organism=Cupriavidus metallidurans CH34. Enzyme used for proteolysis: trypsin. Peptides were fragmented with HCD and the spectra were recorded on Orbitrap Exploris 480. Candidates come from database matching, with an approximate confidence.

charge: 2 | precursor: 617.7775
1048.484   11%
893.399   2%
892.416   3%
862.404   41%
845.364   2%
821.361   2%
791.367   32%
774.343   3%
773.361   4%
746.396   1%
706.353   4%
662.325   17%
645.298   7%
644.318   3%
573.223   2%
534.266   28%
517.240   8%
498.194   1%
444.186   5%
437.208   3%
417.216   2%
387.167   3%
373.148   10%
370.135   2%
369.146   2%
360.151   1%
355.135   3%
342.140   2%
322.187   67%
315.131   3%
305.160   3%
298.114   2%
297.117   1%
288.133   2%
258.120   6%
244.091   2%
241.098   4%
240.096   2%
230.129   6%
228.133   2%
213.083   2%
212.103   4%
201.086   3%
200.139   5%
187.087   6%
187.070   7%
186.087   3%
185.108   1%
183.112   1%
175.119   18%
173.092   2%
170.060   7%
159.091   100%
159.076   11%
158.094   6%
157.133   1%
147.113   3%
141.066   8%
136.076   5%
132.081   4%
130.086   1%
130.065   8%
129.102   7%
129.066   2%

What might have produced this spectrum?
1. GEWAEQPDFR (99%)

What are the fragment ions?
175.119: y1 | 322.187: y2 | 534.266: y4 | 662.325: y5 | 791.367: y6 | 862.404: y7 | 1048.484: y8 | 187.070: b2 | 373.148: b3 | 444.186: b4 | 158.094: y1-NH3 | 305.160: y2-NH3 | 517.240: y4-NH3 | 644.318: y5-H2O | 645.298: y5-NH3 | 773.361: y6-H2O | 774.343: y6-NH3 | 159.076: a2 | 173.092: internal AE-CO | 201.086: internal AE | 387.167: internal EWA | 159.091: Imm-W

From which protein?
catalase (katA, Q1LBL8), residues 388 to 397.

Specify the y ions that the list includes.
y1, y2, y4, y5, y6, y7 and y8.

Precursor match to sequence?
The theoretical m/z is 617.7780, which gives an error of -0.8 ppm.